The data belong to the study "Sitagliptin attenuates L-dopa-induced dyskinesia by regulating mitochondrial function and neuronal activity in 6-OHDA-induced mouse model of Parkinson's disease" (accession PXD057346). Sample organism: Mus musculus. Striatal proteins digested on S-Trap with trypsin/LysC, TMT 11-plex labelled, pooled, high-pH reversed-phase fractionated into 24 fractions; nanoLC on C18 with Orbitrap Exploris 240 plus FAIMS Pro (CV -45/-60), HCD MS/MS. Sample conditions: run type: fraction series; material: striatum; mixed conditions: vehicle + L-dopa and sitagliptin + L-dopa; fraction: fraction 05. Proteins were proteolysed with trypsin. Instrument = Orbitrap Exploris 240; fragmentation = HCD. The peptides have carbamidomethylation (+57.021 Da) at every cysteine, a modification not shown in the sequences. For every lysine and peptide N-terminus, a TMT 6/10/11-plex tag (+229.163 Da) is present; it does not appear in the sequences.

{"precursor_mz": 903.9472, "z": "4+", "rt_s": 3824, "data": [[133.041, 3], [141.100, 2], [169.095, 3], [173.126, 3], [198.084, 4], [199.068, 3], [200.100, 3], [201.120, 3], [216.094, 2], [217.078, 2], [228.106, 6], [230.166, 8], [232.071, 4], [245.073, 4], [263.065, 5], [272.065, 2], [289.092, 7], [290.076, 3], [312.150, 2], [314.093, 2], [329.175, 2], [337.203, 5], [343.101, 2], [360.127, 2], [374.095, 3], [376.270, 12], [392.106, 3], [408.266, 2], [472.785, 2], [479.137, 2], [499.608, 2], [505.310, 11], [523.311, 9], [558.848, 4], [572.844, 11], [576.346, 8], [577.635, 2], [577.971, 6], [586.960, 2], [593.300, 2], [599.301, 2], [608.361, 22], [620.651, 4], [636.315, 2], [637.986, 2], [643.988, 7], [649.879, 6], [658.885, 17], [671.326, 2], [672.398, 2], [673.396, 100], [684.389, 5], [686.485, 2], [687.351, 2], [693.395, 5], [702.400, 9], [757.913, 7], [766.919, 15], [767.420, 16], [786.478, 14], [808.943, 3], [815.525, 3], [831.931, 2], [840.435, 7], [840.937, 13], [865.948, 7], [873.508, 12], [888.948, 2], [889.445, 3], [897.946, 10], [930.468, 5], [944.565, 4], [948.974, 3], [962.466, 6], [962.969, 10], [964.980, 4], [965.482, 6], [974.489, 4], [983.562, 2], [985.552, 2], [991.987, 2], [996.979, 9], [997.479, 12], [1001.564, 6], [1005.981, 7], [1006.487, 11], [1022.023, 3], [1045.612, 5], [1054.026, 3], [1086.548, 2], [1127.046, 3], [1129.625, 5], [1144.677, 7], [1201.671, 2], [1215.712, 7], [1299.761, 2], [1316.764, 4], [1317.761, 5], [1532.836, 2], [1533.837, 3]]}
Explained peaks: 133.041 imm(C(cam)) | 141.100 int. PA-CO | 169.095 int. PA | 173.126 int. TV-CO | 198.084 int. QS-H2O | 199.068 int. SE-H2O | 200.100 int. AQ | 201.120 int. TV | 216.094 int. QS | 217.078 int. SE | 230.166 whole tag | 232.071 int. CA | 245.073 int. DE | 263.065 int. M[Oxidation]D | 272.065 int. EC-H2O | 289.092 int. CAG | 290.076 int. EC | 329.175 int. QSL | 337.203 y4²⁺ | 360.127 int. CAGA | 374.095 int. EM[Oxidation]D-H2O | 376.270 y1 | 392.106 int. EM[Oxidation]D | 408.266 b3²⁺ | 472.785 b4²⁺ | 479.137 int. SEM[Oxidation]D | 505.310 y2 | 523.311 b5²⁺ | 572.844 b6²⁺ | 576.346 y3 | 608.361 b7²⁺ | 649.879 b8-H2O²⁺ | 658.885 b8²⁺ | 673.396 y4 | 686.485 b2 | 693.395 b9-H2O²⁺ | 702.400 b9²⁺ | 757.913 b10-H2O²⁺ | 766.919 b10²⁺ | 767.420 b10²⁺ isotope | 786.478 y5 | 815.525 b3 | 831.931 b11-NH3²⁺ | 840.435 b11²⁺ | 840.937 b11²⁺ isotope | 873.508 y6 | 888.948 b12-H2O²⁺ | 889.445 b12-H2O²⁺ isotope | 897.946 b12²⁺ | 944.565 b4 | 962.466 b13²⁺ | 962.969 b13²⁺ isotope | 983.562 y7-H2O | 996.979 b14-H2O²⁺ | 997.479 b14-NH3²⁺ | 1001.564 y7 | 1005.981 b14²⁺ | 1006.487 b14²⁺ isotope | 1045.612 b5 | 1127.046 b16²⁺ | 1129.625 y9 | 1144.677 b6 | 1215.712 b7 | 1316.764 b8 | 1317.761 b8 isotope | 1532.836 b10 | 1533.837 b10 isotope
Proposed sequence: KVEETVATSEM[Oxidation]DESLECAGAQSLPAEK
Match confidence: 0.99
Molecular formula: C143[13C]12H257N34[15N]3O56S2 | Theoretical neutral mass: 3611.8155 Da | Bonds covered: 22 of 26